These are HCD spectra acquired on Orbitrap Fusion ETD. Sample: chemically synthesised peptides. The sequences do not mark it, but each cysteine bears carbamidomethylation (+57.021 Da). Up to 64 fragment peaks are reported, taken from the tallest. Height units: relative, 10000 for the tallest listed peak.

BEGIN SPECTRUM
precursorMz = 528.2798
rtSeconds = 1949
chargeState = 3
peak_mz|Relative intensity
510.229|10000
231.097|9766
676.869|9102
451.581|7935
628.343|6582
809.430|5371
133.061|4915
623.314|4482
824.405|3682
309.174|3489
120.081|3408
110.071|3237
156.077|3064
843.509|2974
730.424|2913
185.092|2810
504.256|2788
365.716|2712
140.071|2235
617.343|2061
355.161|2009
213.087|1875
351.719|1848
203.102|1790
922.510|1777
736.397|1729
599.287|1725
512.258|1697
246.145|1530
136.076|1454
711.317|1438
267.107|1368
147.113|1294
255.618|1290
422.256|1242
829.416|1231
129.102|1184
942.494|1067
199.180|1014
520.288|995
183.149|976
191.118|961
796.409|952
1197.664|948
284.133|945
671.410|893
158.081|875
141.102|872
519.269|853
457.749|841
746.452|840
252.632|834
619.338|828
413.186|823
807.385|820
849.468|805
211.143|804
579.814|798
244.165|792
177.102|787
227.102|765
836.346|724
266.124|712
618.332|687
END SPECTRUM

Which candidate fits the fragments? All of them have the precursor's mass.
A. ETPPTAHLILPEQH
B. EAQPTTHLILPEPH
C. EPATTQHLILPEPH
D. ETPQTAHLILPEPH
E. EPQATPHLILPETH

ETPPTAHLILPEQH (A). Totals of matched b and y ions: 10 for A, 1 for B, 2 for C, 4 for D and 4 for E.

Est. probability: 0.99
Assignments: 110.071 imm(H) | 156.077 y1 | 183.149 LP-CO internal | 203.102 a2 | 211.143 LP internal | 213.087 b2-H2O | 227.102 PE internal | 231.097 b2 | 255.618 y4++ | 266.124 y2-H2O | 267.107 y2-NH3 | 284.133 y2 | 355.161 PEQ internal | 451.581 y12+++ | 504.256 PPTAH internal | 510.229 y4 | 520.288 y9-H2O++ | 579.814 y10++ | 617.343 PPTAHL internal | 619.338 y11-H2O++ | 623.314 y5 | 628.343 y11++ | 676.869 y12++ | 736.397 y6 | 829.416 b8-H2O | 942.494 b9-H2O